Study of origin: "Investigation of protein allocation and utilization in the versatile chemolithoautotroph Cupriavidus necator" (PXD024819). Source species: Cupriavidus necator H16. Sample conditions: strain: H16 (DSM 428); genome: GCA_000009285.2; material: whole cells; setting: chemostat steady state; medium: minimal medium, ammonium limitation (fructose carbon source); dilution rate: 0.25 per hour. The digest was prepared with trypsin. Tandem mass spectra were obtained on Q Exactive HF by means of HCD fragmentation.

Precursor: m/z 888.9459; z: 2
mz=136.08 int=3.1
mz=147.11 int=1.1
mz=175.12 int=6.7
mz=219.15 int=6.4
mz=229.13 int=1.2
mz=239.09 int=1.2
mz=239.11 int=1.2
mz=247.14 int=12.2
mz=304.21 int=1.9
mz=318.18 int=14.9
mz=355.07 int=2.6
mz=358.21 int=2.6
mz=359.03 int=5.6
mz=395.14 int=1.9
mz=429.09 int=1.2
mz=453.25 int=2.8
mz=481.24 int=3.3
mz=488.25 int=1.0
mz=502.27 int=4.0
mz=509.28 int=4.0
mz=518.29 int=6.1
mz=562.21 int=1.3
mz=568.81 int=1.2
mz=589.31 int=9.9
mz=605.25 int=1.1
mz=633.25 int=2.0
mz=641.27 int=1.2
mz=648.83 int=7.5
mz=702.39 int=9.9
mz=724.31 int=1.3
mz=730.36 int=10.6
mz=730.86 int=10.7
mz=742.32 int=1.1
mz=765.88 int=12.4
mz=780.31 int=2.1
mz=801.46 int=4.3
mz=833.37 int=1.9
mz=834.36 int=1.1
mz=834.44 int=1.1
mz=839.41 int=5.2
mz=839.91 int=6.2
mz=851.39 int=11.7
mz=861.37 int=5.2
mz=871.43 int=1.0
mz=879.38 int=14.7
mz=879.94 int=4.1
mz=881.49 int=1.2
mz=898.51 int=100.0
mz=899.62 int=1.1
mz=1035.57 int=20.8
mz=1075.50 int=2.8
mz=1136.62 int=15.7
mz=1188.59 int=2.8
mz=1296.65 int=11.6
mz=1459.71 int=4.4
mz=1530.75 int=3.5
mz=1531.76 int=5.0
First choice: VFAYC[Carbamidomethyl]THPVLSGGAAAR [secure]
Modifications: carbamidomethylation on C5
Elemental formula: C79H121N23O22S
Monoisotopic mass: 1775.8777 Da
Intensity explained: 92%
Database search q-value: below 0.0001
Source protein: Ribose-phosphate pyrophosphokinase (prsA, Q0KEP8)
Protein positions: 245-261
Organism: Cupriavidus necator
Observed mass: 1775.877 Da
Order not fixed by the main ion series: G12-A14
Assignments: imm. Y = 136.08 | y1 = 175.12 | a2 = 219.15 | int(TH) = 239.11 | b2 = 247.14 | b3 = 318.18 | int(AYC[Carbamidomethyl]) = 395.14 | a4 = 453.25 | b4 = 481.24 | y6 = 502.27 | y11-H2O^2 = 509.28 | y11^2 = 518.29 | int(YC[Carbamidomethyl]TH) = 562.21 | y12^2 = 568.81 | y7 = 589.31 | b5 = 641.27 | y13^2 = 648.83 | y8 = 702.39 | b6-H2O = 724.31 | y14^2 = 730.36 | b14^2 = 730.86 | b6 = 742.32 | y15^2 = 765.88 | y9 = 801.46 | y16^2 = 839.41 | y16^2 isotope = 839.91 | a7 = 851.39 | b7-H2O = 861.37 | b7 = 879.38 | p-H2O^2 = 879.94 | y10-NH3 = 881.49 | y10 = 898.51 | y11 = 1035.57 | b9 = 1075.50 | y12 = 1136.62 | b10 = 1188.59 | y13 = 1296.65 | y14 = 1459.71 | y15 = 1530.75 | y15 isotope = 1531.76